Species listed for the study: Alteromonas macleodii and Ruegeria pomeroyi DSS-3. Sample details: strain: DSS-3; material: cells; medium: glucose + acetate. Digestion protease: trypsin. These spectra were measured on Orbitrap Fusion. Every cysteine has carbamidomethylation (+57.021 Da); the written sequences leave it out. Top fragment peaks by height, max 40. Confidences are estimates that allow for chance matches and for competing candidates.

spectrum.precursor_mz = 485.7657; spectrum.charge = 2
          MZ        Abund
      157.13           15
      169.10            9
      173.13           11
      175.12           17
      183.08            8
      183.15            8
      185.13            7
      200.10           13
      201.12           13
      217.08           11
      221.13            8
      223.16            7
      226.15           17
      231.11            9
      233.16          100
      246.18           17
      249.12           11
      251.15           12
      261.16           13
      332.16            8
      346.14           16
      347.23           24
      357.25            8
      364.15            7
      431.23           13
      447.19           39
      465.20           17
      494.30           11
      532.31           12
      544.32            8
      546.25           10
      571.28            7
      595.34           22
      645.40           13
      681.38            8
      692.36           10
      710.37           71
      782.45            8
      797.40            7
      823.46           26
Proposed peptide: FLDTFTVK - confident, 99%
Formula: C47H71N9O13 | Monoisotopic mass: 969.5171 Da | Precursor mass error: -0.3 ppm | Matched intensity: 61% | Bonds covered: 6 of 7 | Protein match: Glycosyl transferase, group 2 family protein (SPO0036, Q5LWI4) | Residues the ladder does not order: V7-K8
Interpreted peaks:
173.13 → internal TV-CO
201.12 → internal TV
217.08 → internal DT
221.13 → internal TF-CO
231.11 → internal TF-H2O
233.16 → a2
246.18 → y2
249.12 → internal TF
261.16 → b2
346.14 → internal DTF-H2O
347.23 → y3
364.15 → internal DTF
465.20 → internal DTFT
494.30 → y4
595.34 → y5
692.36 → y6-H2O
710.37 → y6
823.46 → y7